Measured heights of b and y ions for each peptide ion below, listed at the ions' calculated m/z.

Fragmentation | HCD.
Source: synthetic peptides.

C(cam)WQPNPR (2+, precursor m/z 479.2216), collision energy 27
m=483.267 h=100 y4
m=611.326 h=49 y5
m=347.117 h=26 b2
m=475.176 h=16 b3
m=272.172 h=8 y2
m=797.405 h=5 y6
m=175.119 h=2 y1
m=386.215 h=2 y3
m=399.206 h=2 y6++

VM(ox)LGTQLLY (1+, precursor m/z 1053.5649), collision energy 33
m=247.111 h=100 b2
m=360.195 h=56 b3
m=646.323 h=41 b6
m=759.407 h=29 b7
m=417.217 h=23 b4
m=518.264 h=17 b5
m=295.165 h=7 y2
m=872.491 h=6 b8
m=182.081 h=5 y1
m=536.308 h=5 y4
m=807.461 h=4 y7

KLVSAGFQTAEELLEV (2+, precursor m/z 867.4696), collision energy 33
m=631.325 h=100 b12++
m=1261.642 h=100 b12
m=566.803 h=53 b11++
m=1374.726 h=47 b13
m=341.255 h=43 b3
m=1003.557 h=43 b10
m=831.472 h=39 b8
m=1132.600 h=37 b11
m=247.129 h=35 y2
m=932.520 h=29 b9
m=499.324 h=27 b5
m=687.867 h=27 b13++
m=703.414 h=25 b7
m=360.213 h=22 y3
m=502.282 h=20 b10++
m=466.764 h=18 b9++
m=118.086 h=16 y1
m=242.186 h=14 b2
m=428.287 h=14 b4
m=556.345 h=10 b6
m=1487.810 h=6 b14
m=416.240 h=4 b8++
m=744.409 h=4 b14++
m=473.297 h=2 y4
m=808.930 h=2 b15++

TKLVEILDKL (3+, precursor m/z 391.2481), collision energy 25
m=488.308 h=100 y4
m=571.345 h=67 b5
m=375.224 h=53 y3
m=260.197 h=28 y2
m=601.392 h=28 y5
m=244.658 h=20 y4++
m=442.302 h=20 b4
m=684.429 h=19 b6
m=286.176 h=13 b5++
m=301.200 h=12 y5++
m=230.150 h=9 b2
m=343.234 h=8 b3
m=730.435 h=4 y6
m=132.102 h=3 y1
m=535.845 h=3 y9++
m=342.718 h=1 b6++

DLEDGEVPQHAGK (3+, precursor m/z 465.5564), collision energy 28
m=637.342 h=100 y6
m=229.118 h=27 b2
m=583.775 h=20 y11++
m=319.174 h=19 y6++
m=519.254 h=15 y10++
m=736.410 h=14 y7
m=461.741 h=11 y9++
m=412.230 h=9 y4
m=368.709 h=8 y7++
m=147.113 h=5 y1
m=275.171 h=5 y3
m=922.474 h=5 y9
m=204.134 h=4 y2
m=530.209 h=4 b5
m=358.161 h=3 b3
m=540.289 h=3 y5
m=865.453 h=2 y8
m=473.188 h=1 b4
m=659.252 h=1 b6

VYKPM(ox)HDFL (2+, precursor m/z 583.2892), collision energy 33
m=775.344 h=100 y6
m=531.256 h=63 y4
m=903.439 h=59 y7
m=444.208 h=47 b7++
m=279.170 h=27 y2
m=452.223 h=25 y7++
m=1066.503 h=24 y8
m=263.139 h=22 b2
m=887.408 h=18 b7
m=132.102 h=16 y1
m=533.755 h=11 y8++
m=678.292 h=9 y5

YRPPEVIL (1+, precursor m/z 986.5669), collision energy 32
m=667.403 h=100 y6
m=320.172 h=24 b2
m=643.320 h=16 b5
m=855.472 h=15 b7
m=742.388 h=9 b6
m=570.350 h=5 y5
m=823.504 h=2 y7